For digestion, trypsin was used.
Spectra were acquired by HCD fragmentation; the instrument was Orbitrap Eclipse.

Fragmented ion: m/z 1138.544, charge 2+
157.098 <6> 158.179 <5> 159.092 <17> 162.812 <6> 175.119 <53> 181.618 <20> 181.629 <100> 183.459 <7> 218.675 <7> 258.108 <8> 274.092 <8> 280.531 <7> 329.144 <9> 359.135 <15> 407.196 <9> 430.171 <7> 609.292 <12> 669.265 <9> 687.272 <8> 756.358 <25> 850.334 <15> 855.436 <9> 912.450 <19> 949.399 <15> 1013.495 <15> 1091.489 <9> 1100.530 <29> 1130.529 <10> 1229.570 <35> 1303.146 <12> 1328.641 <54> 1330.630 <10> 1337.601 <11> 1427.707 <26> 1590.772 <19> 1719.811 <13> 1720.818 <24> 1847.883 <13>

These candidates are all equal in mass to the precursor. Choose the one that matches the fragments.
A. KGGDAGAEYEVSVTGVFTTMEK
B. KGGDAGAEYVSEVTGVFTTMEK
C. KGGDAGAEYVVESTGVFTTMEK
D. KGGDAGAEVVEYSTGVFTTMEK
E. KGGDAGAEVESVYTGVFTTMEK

C: KGGDAGAEYVVESTGVFTTMEK. Matched b and y ion counts: 10 for A, 11 for B, 13 for C, 10 for D and 10 for E.

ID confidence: 99%
Peak identities: 407.196 (y(3)+) | 609.292 (y(5)+) | 756.358 (y(6)+) | 855.436 (y(7)+) | 912.450 (y(8)+) | 1013.495 (y(9)+) | 1100.530 (y(10)+) | 1229.570 (y(11)+) | 1328.641 (y(12)+) | 1427.707 (y(13)+) | 1590.772 (y(14)+) | 1719.811 (y(15)+) | 1847.883 (y(17)+) | 157.098 (internal-GV) | 258.108 (internal-GAE) | 329.144 (internal-AGAE) | 1720.818 (y(15)+ isotope)